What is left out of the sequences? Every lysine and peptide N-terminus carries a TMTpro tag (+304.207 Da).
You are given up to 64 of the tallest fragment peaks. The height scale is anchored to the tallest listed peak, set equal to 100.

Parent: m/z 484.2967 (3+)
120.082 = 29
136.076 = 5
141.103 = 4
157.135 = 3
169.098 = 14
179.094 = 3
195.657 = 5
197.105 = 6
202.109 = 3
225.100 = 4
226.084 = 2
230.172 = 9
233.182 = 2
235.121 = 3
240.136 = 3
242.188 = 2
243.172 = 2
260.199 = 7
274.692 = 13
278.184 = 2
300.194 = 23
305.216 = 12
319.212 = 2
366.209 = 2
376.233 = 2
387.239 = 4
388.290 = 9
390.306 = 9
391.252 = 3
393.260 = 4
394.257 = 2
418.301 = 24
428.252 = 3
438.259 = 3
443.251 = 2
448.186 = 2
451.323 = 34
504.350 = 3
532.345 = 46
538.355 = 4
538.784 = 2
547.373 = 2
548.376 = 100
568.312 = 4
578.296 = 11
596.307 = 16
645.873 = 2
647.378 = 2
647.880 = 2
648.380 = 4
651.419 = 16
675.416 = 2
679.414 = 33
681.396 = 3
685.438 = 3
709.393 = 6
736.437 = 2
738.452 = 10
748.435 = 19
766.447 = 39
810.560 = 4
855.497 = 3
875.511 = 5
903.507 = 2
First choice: INFSHPK (99%)
Modifications: only the fixed ones
Elemental formula: C55[13C]14H109N13[15N]4O16
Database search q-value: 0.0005
Protein match: Calcipressin-2 (Rcan2, Q9JHG2)
Precursor neutral mass: 1449.868 Da
Stretches of unproven order: none
Peak identities: 120.082 [imm(F)] | 197.105 [SH-CO internal] | 225.100 [SH internal] | 235.121 [HP internal] | 274.692 [y2++] | 305.216 [tag ion] | 390.306 [a1] | 418.301 [b1] | 443.251 [b5-H2O++] | 451.323 [y1] | 504.350 [a2] | 532.345 [b2] | 548.376 [y2] | 651.419 [a3] | 679.414 [b3] | 685.438 [y3] | 738.452 [a4] | 748.435 [b4-H2O] | 766.447 [b4] | 875.511 [a5] | 903.507 [b5]

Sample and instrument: The sample was taken from Mus musculus. Sample details: run type: fraction series; material: hippocampus; fraction: 20. The digest was prepared with trypsin. Run on Orbitrap Exploris 480, fragmented with HCD.